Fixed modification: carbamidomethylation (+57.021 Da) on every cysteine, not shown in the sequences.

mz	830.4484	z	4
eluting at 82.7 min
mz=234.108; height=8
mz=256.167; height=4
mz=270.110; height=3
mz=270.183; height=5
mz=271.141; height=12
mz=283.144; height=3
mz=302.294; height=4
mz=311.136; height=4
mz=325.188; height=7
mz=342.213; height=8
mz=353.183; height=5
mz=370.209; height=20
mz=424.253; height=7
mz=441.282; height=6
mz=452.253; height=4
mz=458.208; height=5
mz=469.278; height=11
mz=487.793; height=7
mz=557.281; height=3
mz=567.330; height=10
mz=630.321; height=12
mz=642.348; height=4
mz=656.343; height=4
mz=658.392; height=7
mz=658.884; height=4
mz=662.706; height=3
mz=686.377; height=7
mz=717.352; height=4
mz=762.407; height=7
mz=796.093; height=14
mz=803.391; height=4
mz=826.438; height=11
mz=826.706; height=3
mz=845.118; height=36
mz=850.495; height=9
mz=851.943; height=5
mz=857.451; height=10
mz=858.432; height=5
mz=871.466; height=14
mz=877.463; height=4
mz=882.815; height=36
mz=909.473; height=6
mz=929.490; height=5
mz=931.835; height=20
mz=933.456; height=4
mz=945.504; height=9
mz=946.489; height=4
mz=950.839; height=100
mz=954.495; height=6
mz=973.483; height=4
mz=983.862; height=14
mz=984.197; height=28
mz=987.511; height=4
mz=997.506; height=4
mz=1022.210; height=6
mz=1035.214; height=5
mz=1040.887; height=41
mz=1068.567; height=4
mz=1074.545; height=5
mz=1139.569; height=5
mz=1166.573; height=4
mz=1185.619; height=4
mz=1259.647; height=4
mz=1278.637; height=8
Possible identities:
1) VVGNVGFIFTNGELGDIRDVIEAHRVPAPAR, fairly high
PTMs: none; Formula: C148H236N44O43; Monoisotopic mass: 3317.7633 Da; Precursor error: +0.4 ppm; Backbone bonds with an ion: 12 of 30; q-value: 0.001; Protein match: 60S acidic ribosomal protein P0 (Esi_0052_0041, D8LP25); Protein positions: 45-75; Organism: Ectocarpus siliculosus; Precursor neutral mass: 3317.764 Da
Assigned peaks: b3 256.167, VGN internal 271.141, a4 342.213, b4-NH3 353.183, b4 370.209, a5 441.282, b5-NH3 452.253, b5 469.278, y9(2+) 487.793, y15(3+) 567.330, b7-NH3 656.343, y12(2+) 658.392, y21(3+) 762.407, y22(3+) 796.093, y23(3+) 845.118, y15(2+) 850.495, y24(3+) 882.815, y25(3+) 931.835, y26(3+) 950.839, y27(3+) 983.862, y27(3+) iso1 984.197, y29(3+) 1040.887

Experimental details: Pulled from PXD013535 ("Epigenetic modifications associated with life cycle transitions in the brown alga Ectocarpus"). The sample originates from Ectocarpus siliculosus. Sample conditions: strain: Ec32; material: histones from isolated nuclei; extract: acid-extracted histones, SDS-PAGE gel band, protease digest. Proteins were subjected to digestion with trypsin. Note that the data were acquired on Q Exactive HF-X with HCD fragmentation.